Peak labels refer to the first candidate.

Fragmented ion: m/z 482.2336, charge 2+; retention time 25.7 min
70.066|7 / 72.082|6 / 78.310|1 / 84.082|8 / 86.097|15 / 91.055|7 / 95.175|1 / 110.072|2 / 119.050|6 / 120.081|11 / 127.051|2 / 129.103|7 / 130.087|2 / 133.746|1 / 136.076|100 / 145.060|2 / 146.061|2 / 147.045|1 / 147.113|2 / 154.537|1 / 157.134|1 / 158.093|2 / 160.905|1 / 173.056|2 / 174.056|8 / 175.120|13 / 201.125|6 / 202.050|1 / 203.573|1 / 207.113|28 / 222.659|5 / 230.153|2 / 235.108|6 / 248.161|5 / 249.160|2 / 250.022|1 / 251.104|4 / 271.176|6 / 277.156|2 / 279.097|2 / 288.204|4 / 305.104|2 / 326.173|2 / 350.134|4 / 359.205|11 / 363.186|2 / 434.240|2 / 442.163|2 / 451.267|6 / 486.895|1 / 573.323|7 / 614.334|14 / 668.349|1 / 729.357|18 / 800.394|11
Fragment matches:
175.120,y1
288.204,y2
451.267,y3
614.334,y4
729.357,y5
800.394,y6
235.108,b2
350.134,b3
158.093,y1-NH3
271.176,y2-NH3
434.240,y3-NH3
207.113,a2
249.160,YL-CO internal
251.104,DY-CO internal
277.156,YL internal
279.097,DY internal
442.163,DYY internal
86.097,immonium L/I
136.076,immonium Y
First choice: YADYYLR
Probability: 99%
Molecular formula: C46H62N10O13; Bond coverage: 6 of 6; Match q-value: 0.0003; Protein: protein disulfide-isomerase (SMACR_02589, A0A8S8ZYZ5); Order not fixed by the main ion series: none

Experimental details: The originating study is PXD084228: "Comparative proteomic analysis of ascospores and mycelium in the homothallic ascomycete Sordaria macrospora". Derived from Sordaria macrospora. Mycelium (liquid SWG, 4 days) or ascospores (solid SWG, 9-12 days) ground in liquid nitrogen, lysed; 12% SDS-PAGE lanes cut into 6 slices, in-gel digestion, C18 STAGE tips; nanoLC C18 on Q Exactive HF, data-dependent top-10 HCD. Conditions of this sample: genotype: wild type; medium: SWG medium. Protein cleavage by trypsin. Spectra were acquired by HCD fragmentation; the instrument was Q Exactive HF.